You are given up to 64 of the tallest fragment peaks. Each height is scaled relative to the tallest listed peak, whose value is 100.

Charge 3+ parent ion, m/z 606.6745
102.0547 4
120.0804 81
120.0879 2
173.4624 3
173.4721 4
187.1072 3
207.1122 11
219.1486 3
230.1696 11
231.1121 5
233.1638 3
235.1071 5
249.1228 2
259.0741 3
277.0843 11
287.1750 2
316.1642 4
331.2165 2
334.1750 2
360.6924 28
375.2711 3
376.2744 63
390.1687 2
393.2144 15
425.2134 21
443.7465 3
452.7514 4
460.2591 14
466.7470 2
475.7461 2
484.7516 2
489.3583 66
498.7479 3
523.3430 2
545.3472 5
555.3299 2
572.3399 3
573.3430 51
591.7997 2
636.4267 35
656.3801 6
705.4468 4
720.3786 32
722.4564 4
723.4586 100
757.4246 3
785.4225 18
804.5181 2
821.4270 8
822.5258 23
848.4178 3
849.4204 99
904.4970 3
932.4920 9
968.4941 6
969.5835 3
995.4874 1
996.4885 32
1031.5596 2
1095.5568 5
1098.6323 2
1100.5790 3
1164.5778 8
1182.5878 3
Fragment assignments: 376.2744 (y1 +K[+229.1629]), 489.3583 (y2 +L), 636.4267 (y3 +F), 723.4586 (y4 +S), 822.5258 (y5 +V), 1098.6323 (y7 +EF), 331.2165 (b1 +[+229.1629]-T), 460.2591 (b2 +E), 573.3430 (b3 +I), 720.3786 (b4 +M[+15.9949]), 849.4204 (b5 +E), 996.4885 (b6 +F), 1095.5568 (b7 +V), 1182.5878 (b8 +S), 705.4468 (y4-18), 804.5181 (y5-18), 555.3299 (b3-18), 656.3801 (b4-64), 785.4225 (b5-64), 932.4920 (b6-64), 1031.5596 (b7-64), 1164.5778 (b8-18), 545.3472 (a3), 821.4270 (a5), 968.4941 (a6), 187.1072 (internal VS), 207.1122 (internal SF-28), 235.1071 (internal SF), 259.0741 (internal M[+15.9949]E-18), 277.0843 (internal M[+15.9949]E), 316.1642 (internal FVS-18), 334.1750 (internal FVS), 390.1687 (internal EIM[+15.9949]), 102.0547 (imm E), 120.0804 (imm F), 230.1696 (intact tag)
Best candidate: [+229.1629]-TEIM[+15.9949]EFVSFLK[+229.1629] (confidence 0.99)
PTMs: a TMT 6/10/11-plex tag on the N-terminus, oxidation on M4 and a TMT 6/10/11-plex tag on K11
Elemental formula: C79[13C]8H138N14[15N]2O23S
Calculated mass: 1817.0051 Da
Precursor error: -1.9 ppm
Bond coverage: 10 of 10
Species: Chaetomium thermophilum

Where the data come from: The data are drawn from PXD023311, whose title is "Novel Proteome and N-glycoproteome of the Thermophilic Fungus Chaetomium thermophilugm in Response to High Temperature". The origin of the sample is Thermochaetoides thermophila. Enzymatic digestion was performed using trypsin. Spectra from Q Exactive Plus, fragmentation method HCD.